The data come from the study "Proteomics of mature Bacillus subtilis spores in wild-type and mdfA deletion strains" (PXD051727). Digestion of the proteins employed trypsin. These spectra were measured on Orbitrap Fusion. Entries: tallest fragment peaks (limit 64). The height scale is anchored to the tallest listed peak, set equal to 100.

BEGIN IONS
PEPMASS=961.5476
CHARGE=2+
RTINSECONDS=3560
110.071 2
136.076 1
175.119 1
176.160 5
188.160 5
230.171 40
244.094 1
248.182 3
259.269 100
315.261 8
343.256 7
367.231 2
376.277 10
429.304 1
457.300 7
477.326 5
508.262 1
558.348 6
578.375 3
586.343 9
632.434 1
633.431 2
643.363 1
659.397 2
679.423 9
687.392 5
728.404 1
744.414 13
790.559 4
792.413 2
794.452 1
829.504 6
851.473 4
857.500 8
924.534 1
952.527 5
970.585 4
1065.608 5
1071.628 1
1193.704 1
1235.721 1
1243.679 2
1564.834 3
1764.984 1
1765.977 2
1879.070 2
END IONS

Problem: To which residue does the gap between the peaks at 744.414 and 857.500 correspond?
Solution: The residue matching the gap of 113.086 is leucine or isoleucine (L/I), residue mass 113.084.

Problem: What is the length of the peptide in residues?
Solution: Length: 14 residues.

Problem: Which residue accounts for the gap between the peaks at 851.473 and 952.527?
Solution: The difference is 101.054, which corresponds to threonine (T), residue mass 101.048.

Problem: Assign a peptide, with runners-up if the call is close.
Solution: [+229.1629]-LNETGILTGDTTTK[+229.1629] (99%)

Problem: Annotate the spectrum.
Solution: y1 +K[+229.1629] = 376.277; y2 +T = 477.326; y3 +T = 578.375; y4 +T = 679.423; y5 +D = 794.452; y6 +G = 851.473; y7 +T = 952.527; y8 +L = 1065.608; y10 +GI = 1235.721; b1 +[+229.1629]-L = 343.256; b2 +N = 457.300; b3 +E = 586.343; b4 +T = 687.392; b5 +G = 744.414; b6 +I = 857.500; b7 +L = 970.585; b8 +T = 1071.628; b10 +GD = 1243.679; a1 = 315.261; a2 = 429.304; a3 = 558.348; a4 = 659.397; a6 = 829.504; tag ion = 230.171

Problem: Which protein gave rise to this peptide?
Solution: Carboxy-terminal processing protease CtpA (ctpA, O34666), residues 426 to 439.

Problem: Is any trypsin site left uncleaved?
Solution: No.

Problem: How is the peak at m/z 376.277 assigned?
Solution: The ion at m/z 376.277 is y1, corresponding to the last residue (K), charge 1+.